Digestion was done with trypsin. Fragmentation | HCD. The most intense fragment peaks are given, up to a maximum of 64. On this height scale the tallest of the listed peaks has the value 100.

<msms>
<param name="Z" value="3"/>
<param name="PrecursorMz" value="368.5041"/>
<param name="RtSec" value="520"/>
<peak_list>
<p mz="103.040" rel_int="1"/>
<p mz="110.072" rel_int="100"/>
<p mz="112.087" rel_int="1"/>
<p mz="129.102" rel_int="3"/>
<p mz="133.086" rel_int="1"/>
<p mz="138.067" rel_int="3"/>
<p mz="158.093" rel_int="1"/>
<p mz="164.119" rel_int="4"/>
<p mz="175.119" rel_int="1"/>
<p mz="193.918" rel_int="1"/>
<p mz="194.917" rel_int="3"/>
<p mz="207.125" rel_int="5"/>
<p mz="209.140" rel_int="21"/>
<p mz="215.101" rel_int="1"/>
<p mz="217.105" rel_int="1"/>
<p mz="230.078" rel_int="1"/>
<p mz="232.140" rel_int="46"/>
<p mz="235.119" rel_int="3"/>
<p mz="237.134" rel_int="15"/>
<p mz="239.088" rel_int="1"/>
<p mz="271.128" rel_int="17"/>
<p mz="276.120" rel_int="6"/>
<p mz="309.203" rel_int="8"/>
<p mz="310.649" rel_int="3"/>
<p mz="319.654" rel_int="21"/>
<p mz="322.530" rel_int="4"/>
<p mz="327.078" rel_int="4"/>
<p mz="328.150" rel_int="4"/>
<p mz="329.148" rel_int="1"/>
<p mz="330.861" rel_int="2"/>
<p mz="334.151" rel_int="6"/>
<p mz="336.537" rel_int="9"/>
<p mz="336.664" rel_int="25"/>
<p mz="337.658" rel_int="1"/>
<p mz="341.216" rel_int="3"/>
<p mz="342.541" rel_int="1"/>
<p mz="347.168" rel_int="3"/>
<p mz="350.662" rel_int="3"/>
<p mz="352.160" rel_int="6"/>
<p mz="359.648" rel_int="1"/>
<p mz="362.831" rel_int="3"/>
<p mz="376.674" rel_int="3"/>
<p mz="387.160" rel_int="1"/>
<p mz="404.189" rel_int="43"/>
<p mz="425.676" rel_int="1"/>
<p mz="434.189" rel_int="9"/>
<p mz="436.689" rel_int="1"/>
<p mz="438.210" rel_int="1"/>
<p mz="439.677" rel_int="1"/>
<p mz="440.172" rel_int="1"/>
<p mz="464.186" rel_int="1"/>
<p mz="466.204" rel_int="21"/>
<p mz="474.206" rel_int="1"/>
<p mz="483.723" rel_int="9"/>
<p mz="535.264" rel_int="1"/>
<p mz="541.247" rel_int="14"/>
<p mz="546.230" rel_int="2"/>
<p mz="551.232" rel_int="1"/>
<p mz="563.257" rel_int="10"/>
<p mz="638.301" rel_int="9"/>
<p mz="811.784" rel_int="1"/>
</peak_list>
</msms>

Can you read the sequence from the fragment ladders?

Taking the precursor at m/z 368.5041 with its charge of 3+, we get a neutral mass of 1102.490 Da.

y series (read from the C-terminus; start 19.018, water plus a proton):
y1 175.119: +156.101 = R
y2 232.140: +57.021 = G
y3 347.168: +115.028 = D
y4 404.189: +57.021 = G
y5 541.247: +137.058 = H
y6 638.301: +97.054 = P
From the last y ion to the whole peptide (MH+): 465.20 = a gap, not read here

b fragments, read from the N-terminus, starting with one proton (1.007):
b2 237.134: +236.127 = perhaps H + V (order unknown)
b3 352.160: +115.026 = D
b4 466.204: +114.044 = N
b5 563.257: +97.053 = P

Reading, N- to C-terminus: <gap 236.127>DNPHGDGR (unresolved stretches are given as masses).

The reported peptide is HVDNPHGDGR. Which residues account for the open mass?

236.127 Da is HV, whose residues add up to 236.127.
Calculated mass 1102.490 Da; observed 1102.490 Da.

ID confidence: 99%
Annotation: 175.12 y1, 232.14 y2, 347.17 y3, 404.19 y4, 541.25 y5, 271.13 y5++, 638.30 y6, 319.65 y6++, 376.67 y7++, 434.19 y8++, 483.72 y9++, 237.13 b2, 352.16 b3, 466.20 b4, 563.26 b5, 350.66 b6++, 436.69 b8++, 158.09 y1-NH3, 387.16 y4-NH3, 310.65 y6-H2O++, 425.68 y8-NH3++, 334.15 b3-H2O, 546.23 b5-NH3, 209.14 a2, 438.21 a4, 535.26 a5, 362.83 precursor-NH3+++, 207.13 internal-PH-CO, 215.10 internal-VD, 230.08 internal-DN, 235.12 internal-PH, 329.15 internal-VDN, 464.19 internal-DNPH, 110.07 immonium H, 112.09 immonium R-NH3